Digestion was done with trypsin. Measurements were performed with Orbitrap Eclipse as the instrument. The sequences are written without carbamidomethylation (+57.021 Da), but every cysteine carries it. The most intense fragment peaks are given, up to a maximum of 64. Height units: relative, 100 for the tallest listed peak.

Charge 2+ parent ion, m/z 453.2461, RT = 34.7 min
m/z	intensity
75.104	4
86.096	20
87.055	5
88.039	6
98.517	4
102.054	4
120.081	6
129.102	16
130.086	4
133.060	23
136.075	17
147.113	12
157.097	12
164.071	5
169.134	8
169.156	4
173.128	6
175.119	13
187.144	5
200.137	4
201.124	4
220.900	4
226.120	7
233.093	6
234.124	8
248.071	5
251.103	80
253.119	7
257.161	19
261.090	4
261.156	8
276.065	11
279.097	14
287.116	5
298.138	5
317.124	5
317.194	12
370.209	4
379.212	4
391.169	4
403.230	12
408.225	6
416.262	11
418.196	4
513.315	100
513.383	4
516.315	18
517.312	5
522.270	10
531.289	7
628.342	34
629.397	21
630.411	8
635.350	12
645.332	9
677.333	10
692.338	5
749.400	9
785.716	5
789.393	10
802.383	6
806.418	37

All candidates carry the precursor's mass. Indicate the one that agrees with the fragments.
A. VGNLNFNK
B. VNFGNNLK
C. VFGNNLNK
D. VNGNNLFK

A, namely VGNLNFNK. Matches (b and y ions) = 9 for A, 2 for B, 4 for C and 4 for D.

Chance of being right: 99%
Peak labels:
y1 +K: 147.11
y2 +N: 261.16
y3 +F: 408.23
y4 +N: 522.27
y5 +L: 635.35
y6 +N: 749.40
y7 +G: 806.42
b2 +VG: 157.10
b6: 645.33
y1-17: 130.09
y7-17: 789.39
a2: 129.10
Imm-L/I: 86.10
Imm-N: 87.06
Imm-F: 120.08